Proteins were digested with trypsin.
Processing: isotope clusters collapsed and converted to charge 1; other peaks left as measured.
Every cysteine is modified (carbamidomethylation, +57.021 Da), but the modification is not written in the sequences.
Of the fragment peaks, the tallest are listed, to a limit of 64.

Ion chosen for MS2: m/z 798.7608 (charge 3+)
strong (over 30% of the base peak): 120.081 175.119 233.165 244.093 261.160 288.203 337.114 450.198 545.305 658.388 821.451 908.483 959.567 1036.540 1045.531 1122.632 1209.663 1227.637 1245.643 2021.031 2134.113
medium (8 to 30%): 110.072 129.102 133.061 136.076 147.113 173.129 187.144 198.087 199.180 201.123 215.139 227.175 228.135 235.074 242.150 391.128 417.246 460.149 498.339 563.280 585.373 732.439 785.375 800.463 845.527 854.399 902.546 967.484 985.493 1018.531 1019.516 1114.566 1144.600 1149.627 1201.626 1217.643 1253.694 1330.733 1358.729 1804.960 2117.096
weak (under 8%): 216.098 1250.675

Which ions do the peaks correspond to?
y1 175.119 | y2 288.203 | y3 417.246 | y4 545.305 | y5 658.388 | y6 821.451 | y7 908.483 | y8 1036.540 | y9 1149.627 | y10 1250.675 | y15 1804.960 | y17 2021.031 | y18 2134.113 | b2 261.160 | b9 1045.531 | b10 1144.600 | b11 1245.643 | b12 1358.729 | y8-H2O 1018.531 | y8-NH3 1019.516 | y18-NH3 2117.096 | b11-H2O 1227.637 | a2 233.165 | a12 1330.733 | int. VT-CO 173.129 | int. IT-CO 187.144 | int. QS-H2O 198.087 | int. LI-CO 199.180 | int. VT 201.123 | int. IT 215.139 | int. QS 216.098 | int. LI 227.175 | int. IQ 242.150 | immonium F 120.081 | immonium Y 136.076

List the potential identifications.
FLITDRPSDVTIQSYLQELR (confident, 99%)

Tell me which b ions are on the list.
b2, b9, b10, b11 and b12.